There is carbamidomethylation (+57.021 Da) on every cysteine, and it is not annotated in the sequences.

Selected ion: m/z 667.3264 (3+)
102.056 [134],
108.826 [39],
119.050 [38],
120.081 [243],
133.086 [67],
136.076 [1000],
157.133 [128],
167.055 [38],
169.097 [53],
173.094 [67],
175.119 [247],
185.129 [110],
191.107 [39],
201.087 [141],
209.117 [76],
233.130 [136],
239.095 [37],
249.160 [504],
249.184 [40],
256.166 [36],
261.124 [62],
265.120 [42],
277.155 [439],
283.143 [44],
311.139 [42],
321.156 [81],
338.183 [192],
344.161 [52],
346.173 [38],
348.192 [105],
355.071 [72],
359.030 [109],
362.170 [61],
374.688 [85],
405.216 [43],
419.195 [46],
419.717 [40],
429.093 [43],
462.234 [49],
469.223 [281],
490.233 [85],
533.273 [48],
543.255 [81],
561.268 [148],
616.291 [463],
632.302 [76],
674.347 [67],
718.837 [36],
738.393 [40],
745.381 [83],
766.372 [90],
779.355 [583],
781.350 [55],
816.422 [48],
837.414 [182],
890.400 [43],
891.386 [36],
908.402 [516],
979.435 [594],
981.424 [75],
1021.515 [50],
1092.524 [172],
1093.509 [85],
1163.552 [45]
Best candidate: YLAPYTGAALAEYFMYR
Estimated probability: 99%
Modifications: none
Elemental formula: C96H134N20O25S
Calculated mass: 1998.9550 Da
Matched intensity: 81%
Backbone bonds with an ion: 12 of 16
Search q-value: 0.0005
Cleavage: one end was not made by the enzyme
Stretches of unproven order: Y1-L2, P4-G7
Explained peaks:
* 136.076 = imm. Y
* 979.435 = y7
* 779.355 = y5
* 908.402 = y6
* 249.160 = a2
* 616.291 = y4
* 277.155 = b2
* 469.223 = y3
* 175.119 = y1
* 120.081 = imm. F
* 338.183 = y2
* 837.414 = b8
* 1092.524 = y8
* 561.268 = internal PYTGAA
* 201.087 = internal AE
* 233.130 = internal PY-CO
* 102.056 = imm. E
* 157.133 = internal LA-CO
* 185.129 = internal LA
* 348.192 = b3
* 766.372 = b7
* 490.233 = internal PYTGA
* 321.156 = y2-NH3
* 173.094 = internal AE-CO
* 261.124 = internal PY
* 362.170 = internal PYT
* 169.097 = internal AP
* 344.161 = internal PYT-H2O
* 419.195 = internal PYTG
* 1163.552 = y9
* 283.143 = internal YF-CO
* 265.120 = internal YT
* 311.139 = internal YF
* 256.166 = internal AAL

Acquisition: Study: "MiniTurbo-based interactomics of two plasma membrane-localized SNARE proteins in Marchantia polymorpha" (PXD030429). Sample source (organism): Marchantia polymorpha. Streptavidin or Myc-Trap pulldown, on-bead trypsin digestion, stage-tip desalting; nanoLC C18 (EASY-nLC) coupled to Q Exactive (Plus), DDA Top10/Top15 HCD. Digested with trypsin. Recorded with HCD fragmentation (instrument: Q Exactive).